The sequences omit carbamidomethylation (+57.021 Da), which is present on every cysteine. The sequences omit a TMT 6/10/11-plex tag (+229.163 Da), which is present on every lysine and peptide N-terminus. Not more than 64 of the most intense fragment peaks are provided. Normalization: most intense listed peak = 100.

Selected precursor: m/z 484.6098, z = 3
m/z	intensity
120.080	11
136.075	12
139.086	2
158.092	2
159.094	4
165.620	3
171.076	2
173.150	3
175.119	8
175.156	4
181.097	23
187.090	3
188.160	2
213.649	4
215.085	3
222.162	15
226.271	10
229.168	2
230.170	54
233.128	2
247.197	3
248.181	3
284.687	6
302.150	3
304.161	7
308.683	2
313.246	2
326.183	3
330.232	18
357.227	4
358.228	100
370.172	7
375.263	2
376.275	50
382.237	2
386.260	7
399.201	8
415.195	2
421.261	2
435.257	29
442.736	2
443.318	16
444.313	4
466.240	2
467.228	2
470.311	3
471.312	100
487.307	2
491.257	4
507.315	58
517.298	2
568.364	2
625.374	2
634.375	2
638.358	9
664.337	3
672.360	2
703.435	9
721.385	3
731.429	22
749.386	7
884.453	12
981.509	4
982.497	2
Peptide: QIPYT[-18.0106]MMK [fairly confident, 90%]
Mods: dehydration on T5; Formula: C61[13C]8H112N12[15N]2O15S2; Source protein: Solute carrier family 25 member 3 (SLC25A3, Q00325); Organism: Homo sapiens; Precursor neutral mass: 1450.808 Da
Peak assignments: immonium Y at 136.075, int(T[-18.0106]M-CO) at 187.090, int(T[-18.0106]M) at 215.085, cleaved tag at 230.170, a1 at 330.232, b1 at 358.228, y1 at 376.275, a2 at 443.318, b2 at 471.312, y6++ at 491.257, y2 at 507.315, b3 at 568.364, y3 at 638.358, a4 at 703.435, y4 at 721.385, b4 at 731.429, y5 at 884.453, y6 at 981.509

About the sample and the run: The specimen is from Homo sapiens. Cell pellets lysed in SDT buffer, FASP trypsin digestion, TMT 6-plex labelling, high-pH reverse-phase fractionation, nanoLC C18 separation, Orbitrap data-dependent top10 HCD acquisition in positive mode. Conditions of this sample: strain: SaOS-2; material: osteosarcoma cells; tmt mix: MST4 overexpression and empty vector control, three replicates each. Proteins were cut into peptides with trypsin. Fragmentation: HCD; instrument: Orbitrap Fusion.